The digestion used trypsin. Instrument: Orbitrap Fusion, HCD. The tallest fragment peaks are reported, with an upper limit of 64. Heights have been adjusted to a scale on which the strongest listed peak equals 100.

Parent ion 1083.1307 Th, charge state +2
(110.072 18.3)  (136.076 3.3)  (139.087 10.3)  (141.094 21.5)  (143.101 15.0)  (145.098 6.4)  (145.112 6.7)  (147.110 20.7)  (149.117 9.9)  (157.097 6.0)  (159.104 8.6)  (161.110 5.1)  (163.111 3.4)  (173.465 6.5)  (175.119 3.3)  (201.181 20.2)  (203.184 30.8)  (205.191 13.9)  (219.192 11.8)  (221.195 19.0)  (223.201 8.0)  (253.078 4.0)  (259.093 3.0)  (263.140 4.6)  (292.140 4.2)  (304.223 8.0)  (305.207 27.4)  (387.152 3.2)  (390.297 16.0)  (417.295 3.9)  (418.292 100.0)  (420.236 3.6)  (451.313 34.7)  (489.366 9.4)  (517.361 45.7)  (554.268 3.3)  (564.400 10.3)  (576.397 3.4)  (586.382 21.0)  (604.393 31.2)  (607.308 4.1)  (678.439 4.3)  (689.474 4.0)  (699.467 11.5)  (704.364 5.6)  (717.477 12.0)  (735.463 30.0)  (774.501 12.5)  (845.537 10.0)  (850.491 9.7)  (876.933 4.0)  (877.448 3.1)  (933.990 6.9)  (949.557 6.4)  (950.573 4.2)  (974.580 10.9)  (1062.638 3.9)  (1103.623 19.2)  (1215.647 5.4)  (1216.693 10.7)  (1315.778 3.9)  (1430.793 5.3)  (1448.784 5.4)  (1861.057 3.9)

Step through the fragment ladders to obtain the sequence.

The precursor ion (m/z 1083.1307, charge 2+) has a neutral mass of 2164.247 Da.

y ladder, starting at 19.018 for water plus a proton, read from the C-terminus:
y1 451.313: +432.295 = K(+304.21)
y2 564.400: +113.087 = L/I
y3 678.439: +114.039 = N
y4 735.463: +57.024 = G
y5 850.491: +115.028 = D
y6 949.557: +99.066 = V
y7 1062.638: +113.081 = L/I
y? 1448.784: +386.146 = a gap, left open
From the end of the y ladder to the whole peptide (MH+): 716.47 = a gap, left open

b ladder (N-terminus first), start = proton (1.007):
b1 418.292: +417.285 = L/I with the terminal +304.21
b2 517.361: +99.069 = V
b3 604.393: +87.032 = S
b4 717.477: +113.084 = L/I
b5 774.501: +57.024 = G
b6 845.537: +71.036 = A
b7 974.580: +129.043 = E
b8 1103.623: +129.043 = E
b9 1216.693: +113.070 = L/I
b10 1315.778: +99.085 = V
b11 1430.793: +115.015 = D

Assigned peptide [+304.2054]-LVSIGAEEIVDGNLK[+304.2054], theoretical mass 2164.256 Da. Note that the steps do not separate L from I.

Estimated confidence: 0.99
Assignments: 259.093 internal EE; 387.152 internal GAEE; 390.297 a1; 418.292 b1; 451.313 y1; 489.366 a2; 517.361 b2; 564.400 y2; 576.397 a3; 586.382 b3-H2O; 604.393 b3; 678.439 y3; 699.467 b4-H2O; 717.477 b4; 735.463 y4; 774.501 b5; 845.537 b6; 850.491 y5; 949.557 y6; 974.580 b7; 1062.638 y7; 1103.623 b8; 1216.693 b9; 1315.778 b10; 1430.793 b11; 1448.784 y11